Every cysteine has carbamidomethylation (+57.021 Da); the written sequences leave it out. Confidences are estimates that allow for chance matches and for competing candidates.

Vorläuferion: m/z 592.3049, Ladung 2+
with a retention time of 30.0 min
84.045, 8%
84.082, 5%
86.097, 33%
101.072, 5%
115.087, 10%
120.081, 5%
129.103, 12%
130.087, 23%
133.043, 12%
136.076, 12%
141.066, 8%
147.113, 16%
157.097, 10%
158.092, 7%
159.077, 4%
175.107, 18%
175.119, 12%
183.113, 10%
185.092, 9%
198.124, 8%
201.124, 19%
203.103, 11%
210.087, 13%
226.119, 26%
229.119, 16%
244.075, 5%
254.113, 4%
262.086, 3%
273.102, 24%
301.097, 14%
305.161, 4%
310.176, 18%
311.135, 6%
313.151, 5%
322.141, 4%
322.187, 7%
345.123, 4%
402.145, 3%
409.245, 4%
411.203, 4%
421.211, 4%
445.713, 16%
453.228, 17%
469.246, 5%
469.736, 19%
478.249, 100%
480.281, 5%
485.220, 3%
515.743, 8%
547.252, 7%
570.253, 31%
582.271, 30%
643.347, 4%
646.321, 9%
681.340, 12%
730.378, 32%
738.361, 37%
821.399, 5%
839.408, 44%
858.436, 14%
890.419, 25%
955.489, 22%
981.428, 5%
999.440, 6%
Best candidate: LDPQSYAVYK (0.99)
Mods: none
Error: +2.7 ppm
Bonds covered: 8 of 9
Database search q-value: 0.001
From protein: ABC transporter substrate-binding protein (GPY51_01635, A0A6L9JFS6)
Position in protein: 83-92
Species: Photorhabdus laumondii
Stretches of unproven order: L1-D2
Fragment annotation: 84.045 [imm(Q-NH3)]; 84.082 [imm(K-NH3)]; 86.097 [imm(L/I)]; 101.072 [imm(Q)]; 129.103 [y1-H2O]; 130.087 [y1-NH3]; 136.076 [imm(Y)]; 147.113 [y1]; 201.124 [a2]; 229.119 [b2]; 310.176 [y2]; 313.151 [PQS internal]; 322.141 [SYA internal]; 409.245 [y3]; 421.211 [y7-NH3++]; 469.246 [y8-H2O++]; 469.736 [y8-NH3++]; 478.249 [y8++]; 480.281 [y4]; 547.252 [PQSYA internal]; 643.347 [y5]; 646.321 [PQSYAV internal]; 730.378 [y6]; 858.436 [y7]; 955.489 [y8]

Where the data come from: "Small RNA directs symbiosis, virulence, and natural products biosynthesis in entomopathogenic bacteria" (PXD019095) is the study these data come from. Sample from Photorhabdus laumondii. Digested with trypsin. Run on Q Exactive.